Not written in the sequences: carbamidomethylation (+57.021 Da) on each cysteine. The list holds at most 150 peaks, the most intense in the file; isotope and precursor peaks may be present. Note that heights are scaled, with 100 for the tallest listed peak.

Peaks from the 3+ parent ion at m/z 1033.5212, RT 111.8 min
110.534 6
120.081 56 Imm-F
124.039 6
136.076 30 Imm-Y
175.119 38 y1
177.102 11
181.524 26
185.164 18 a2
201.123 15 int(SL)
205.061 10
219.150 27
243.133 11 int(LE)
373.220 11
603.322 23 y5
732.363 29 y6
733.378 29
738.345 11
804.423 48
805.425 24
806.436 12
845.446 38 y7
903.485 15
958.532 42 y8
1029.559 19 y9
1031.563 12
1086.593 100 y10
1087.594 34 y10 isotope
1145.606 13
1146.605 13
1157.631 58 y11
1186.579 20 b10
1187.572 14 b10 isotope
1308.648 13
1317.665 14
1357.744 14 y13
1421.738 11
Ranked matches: {"VLELNNNM(ox)IEYSGFTSLAGALLENNSIR": 0.90}
PTMs: oxidation on M8; Molecular formula: C134H216N36O46S; Calculated monoisotopic mass: 3097.5390 Da; Share of listed intensity explained: 64%; Bond coverage: 10 of 27; Protein's organism: Pisum sativum; Observed mass: 3097.542 Da; Stretches of unproven order: V1-E10, Y11-T15, S16-L17, N24-I27

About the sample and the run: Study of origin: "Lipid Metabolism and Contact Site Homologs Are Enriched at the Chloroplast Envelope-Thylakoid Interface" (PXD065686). Taxon: Lathyrus oleraceus. Experimental condition: material: chloroplast membrane fraction; extract: sucrose gradient membrane fraction, in-gel tryptic digest. The peptides come from proteins digested with trypsin. The instrument used was Orbitrap Eclipse.